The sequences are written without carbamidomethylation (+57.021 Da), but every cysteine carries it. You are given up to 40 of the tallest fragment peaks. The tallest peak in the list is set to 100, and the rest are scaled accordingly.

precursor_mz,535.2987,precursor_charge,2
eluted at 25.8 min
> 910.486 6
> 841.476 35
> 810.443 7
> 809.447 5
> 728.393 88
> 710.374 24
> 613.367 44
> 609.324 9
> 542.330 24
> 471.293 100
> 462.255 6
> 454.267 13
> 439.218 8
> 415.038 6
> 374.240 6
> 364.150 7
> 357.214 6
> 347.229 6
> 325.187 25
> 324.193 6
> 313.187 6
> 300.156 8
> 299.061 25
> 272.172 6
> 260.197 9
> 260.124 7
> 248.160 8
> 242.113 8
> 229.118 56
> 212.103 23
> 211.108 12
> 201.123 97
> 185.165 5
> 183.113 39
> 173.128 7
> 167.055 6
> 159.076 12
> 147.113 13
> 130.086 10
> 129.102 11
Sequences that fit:
* EVIDAAPNLK, probability 99%
Molecular formula: C47H80N12O16
Error: +1.2 ppm
Bond coverage: 8 of 9
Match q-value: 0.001
Measured neutral mass: 1068.583 Da
Assigned peaks: y1 (147.113), y2 (260.197), y3 (374.240), y4 (471.293), y5 (542.330), y6 (613.367), y7 (728.393), y8 (841.476), b2 (229.118), y1-H2O (129.102), y1-NH3 (130.086), y3-NH3 (357.214), y4-NH3 (454.267), b2-H2O (211.108), b3-H2O (324.193), b4-H2O (439.218), a2 (201.123), int PN (212.103), int IDA (300.156), int PNL (325.187)

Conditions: Proteins were digested with trypsin. The fragmentation method was HCD, and the measurements were made on Q Exactive HF.